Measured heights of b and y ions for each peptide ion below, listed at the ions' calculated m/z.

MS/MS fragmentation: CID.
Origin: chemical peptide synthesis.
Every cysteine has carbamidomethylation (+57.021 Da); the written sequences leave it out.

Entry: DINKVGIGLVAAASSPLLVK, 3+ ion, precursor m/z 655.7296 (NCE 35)
229.118 2 b2
246.181 7 y2
343.161 2 b3
359.265 8 y3
399.229 2 b8++
443.274 2 y9++
455.771 6 b9++
471.256 8 b4
472.349 5 y4
478.792 4 y10++
505.306 18 b10++
528.327 3 y11++
540.824 47 b11++
569.402 38 y5
570.325 19 b5
576.343 56 b12++
584.869 5 y12++
611.861 36 b13++
627.346 12 b6
669.921 1 y14++
698.432 2 y15++
698.893 14 b15++
740.430 10 b7
743.466 73 y7
747.966 4 y16++
797.452 9 b8
803.962 26 b17++
812.014 6 y17++
814.503 47 y8
860.504 54 b18++
869.035 11 y18++
885.540 28 y9
910.038 64 b19++
910.536 100 b9
956.578 16 y10
1009.604 10 b10
1055.646 1 y11
1080.641 4 b11
1151.678 2 b12

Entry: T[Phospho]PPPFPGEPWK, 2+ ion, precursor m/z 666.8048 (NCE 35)
279.074 7 b2
357.184 1 y6++
430.245 23 y3
479.245 3 y8++
527.771 100 y9++
559.287 3 y4
576.298 22 y10++
616.309 5 y5
620.248 58 b5
713.362 88 y6
860.430 1 y7
903.365 14 b8
957.483 34 y8
1054.536 18 y9
1186.497 2 b10

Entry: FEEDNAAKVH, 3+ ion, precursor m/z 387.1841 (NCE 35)
156.077 5 y1
227.642 2 y4++
255.145 3 y2
263.161 2 y5++
277.118 29 b2
320.182 10 y6++
377.696 16 y7++
406.161 2 b3
442.217 100 y8++
454.277 10 y4
502.738 1 b9++
506.738 22 y9++
521.188 4 b4
525.314 2 y5
635.231 4 b5
706.268 2 b6

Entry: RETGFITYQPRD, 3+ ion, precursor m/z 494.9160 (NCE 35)
194.103 2 y3++
258.132 3 y4++
286.151 1 b2
290.146 4 y2
296.148 2 b5++
339.664 18 y5++
352.690 14 b6++
387.199 88 y3
390.188 45 y6++
403.214 62 b7++
444.220 7 b4
446.730 15 y7++
484.745 12 b8++
515.257 48 y4
520.264 2 y8++
548.775 100 y9++
591.289 32 b5
597.301 4 b10++
599.299 4 y10++
663.820 3 y11++
675.352 23 b11++
678.321 35 y5
704.373 37 b6
779.368 24 y6
805.420 19 b7
892.452 1 y7
968.484 2 b8

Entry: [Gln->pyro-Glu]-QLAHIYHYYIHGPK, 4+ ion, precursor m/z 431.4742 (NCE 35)
147.113 7 y1
219.627 16 y4++
225.123 3 b2
244.166 9 y2
273.655 2 b5++
276.169 5 y5++
282.813 4 b7+++
296.160 2 b3
301.187 88 y3
338.843 21 y8+++
357.700 21 y6++
393.198 27 y9+++
423.716 21 b7++
438.246 17 y4
439.232 33 y7++
474.903 65 b11+++
476.579 100 y11+++
493.910 37 b12+++
500.258 77 y12+++
505.248 47 b8++
507.761 67 y8++
526.261 20 b13+++
537.953 9 y13+++
546.303 26 b5
551.330 30 y5
586.780 60 b9++
589.293 22 y9++
643.322 45 b10++
645.835 12 y10++
709.367 20 b6
711.851 8 b11++
714.393 23 y6
740.362 29 b12++
749.883 4 y12++
846.426 8 b7
877.457 10 y7
1009.489 4 b8
1172.552 4 b9
1285.636 1 b10

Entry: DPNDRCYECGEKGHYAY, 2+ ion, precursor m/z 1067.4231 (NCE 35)
610.262 2 y5
738.357 3 y6
846.848 8 y13++
859.836 2 b14++
904.362 2 y14++
924.421 1 y8
941.368 4 b15++
961.383 3 y15++
976.886 5 b16++
1009.910 100 y16++
1050.395 4 b8
1084.452 2 y9
1396.489 2 b11
1524.584 2 b12

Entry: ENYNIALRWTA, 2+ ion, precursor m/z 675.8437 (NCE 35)
244.093 14 b2
359.206 2 y6++
377.182 11 y3
407.156 2 b3
415.748 3 y7++
487.756 9 b8++
521.199 3 b4
533.283 38 y4
554.301 9 y9++
580.796 10 b9++
611.322 6 y10++
631.320 100 b10++
634.283 18 b5
646.367 20 y5
705.320 7 b6
717.404 48 y6
818.404 12 b7
830.488 6 y7
944.531 7 y8
974.505 26 b8
1107.595 19 y9
1160.585 16 b9